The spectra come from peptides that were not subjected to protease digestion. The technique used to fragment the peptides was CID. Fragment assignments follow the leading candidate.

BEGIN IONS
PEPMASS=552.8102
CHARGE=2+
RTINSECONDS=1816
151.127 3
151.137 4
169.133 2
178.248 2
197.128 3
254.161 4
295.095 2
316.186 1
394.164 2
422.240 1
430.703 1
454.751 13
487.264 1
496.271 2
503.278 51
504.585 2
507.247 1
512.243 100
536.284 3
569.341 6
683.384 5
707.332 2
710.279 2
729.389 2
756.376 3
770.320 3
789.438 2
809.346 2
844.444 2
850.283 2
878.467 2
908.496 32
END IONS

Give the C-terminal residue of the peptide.
Leucine or isoleucine, L/I.

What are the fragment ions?
y3 (316.186); y5 (569.341); y6 (683.384); y8 (908.496); y8²⁺ (454.751); y9²⁺ (503.278); b2 (197.128); b4 (422.240); b5 (536.284); b7 (789.438); b9²⁺ (487.264); a2 (169.133); int. PR (254.161)

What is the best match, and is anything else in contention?
VPPQNPRPSL, high

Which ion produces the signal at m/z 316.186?
m/z 316.186 corresponds to y3, i.e. the last 3 residues (PSL), charge 1+.

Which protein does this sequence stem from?
Runt-related transcription factor 2 (RUNX2, Q13950), residues 261 to 270.

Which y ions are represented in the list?
y3, y5, y6, y8 and y9.

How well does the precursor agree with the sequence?
m/z (calc) = 552.8116; error = -2.6 ppm.